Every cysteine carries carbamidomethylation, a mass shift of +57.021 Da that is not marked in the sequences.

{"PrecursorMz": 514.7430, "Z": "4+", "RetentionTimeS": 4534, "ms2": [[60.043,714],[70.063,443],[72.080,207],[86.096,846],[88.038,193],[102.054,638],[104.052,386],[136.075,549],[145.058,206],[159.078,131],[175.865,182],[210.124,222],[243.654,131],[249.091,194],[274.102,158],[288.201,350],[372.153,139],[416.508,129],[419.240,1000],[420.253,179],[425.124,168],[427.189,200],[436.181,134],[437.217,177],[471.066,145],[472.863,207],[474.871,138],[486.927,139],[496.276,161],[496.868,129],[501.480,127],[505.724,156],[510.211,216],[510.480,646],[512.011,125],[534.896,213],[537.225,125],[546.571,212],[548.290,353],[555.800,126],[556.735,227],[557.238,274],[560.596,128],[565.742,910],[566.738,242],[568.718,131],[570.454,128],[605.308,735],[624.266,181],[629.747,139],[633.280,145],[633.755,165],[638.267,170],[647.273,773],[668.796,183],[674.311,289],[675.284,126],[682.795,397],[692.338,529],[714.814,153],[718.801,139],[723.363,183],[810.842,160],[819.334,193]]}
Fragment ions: 288.201 is y2; 419.240 is y3; 210.124 is y3++; 548.290 is y4; 605.308 is y5; 692.338 is y6; 568.718 is y10++; 437.217 is b4; 565.742 is b11++; 647.273 is b12++; 682.795 is b13++; 819.334 is b16++; 674.311 is y6-H2O; 556.735 is b11-H2O++; 638.267 is b12-H2O++; 102.054 is a1; 510.480 is precursor-NH3++++; 145.058 is internal SG; 274.102 is internal SGE; 60.043 is S immonium; 86.096 is L/I immonium; 104.052 is M immonium; 136.075 is Y immonium; 557.238 is b11-H2O++ M+1
Match: EHIGLAEGLGDYASGEMLR with a potassium ion in place of a proton (+37.956 Da); the site is not settled, probability 90%
Protein match: DNA polymerase III subunit beta (dps, I3R581)
Protein's organism: Haloferax mediterranei
Measured neutral mass: 2054.943 Da

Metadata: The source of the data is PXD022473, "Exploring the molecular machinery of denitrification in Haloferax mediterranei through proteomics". The sample was sourced from Haloferax mediterranei ATCC 33500. Recorded for this sample: strain: R-4 (ATCC 33500); material: membrane fraction (detergent micelles); genotype: wild type; treatment: anaerobic with 50 mM nitrate (denitrifying); time: 6 days anaerobic incubation; medium: 20% salt water with 0.5% yeast extract; extract: Triton X-100 solubilised membrane proteins; method: reversed-phase peptide LC, positive ESI QTOF, Auto MS/MS. Digestion enzyme: trypsin. Dissociation method: CID.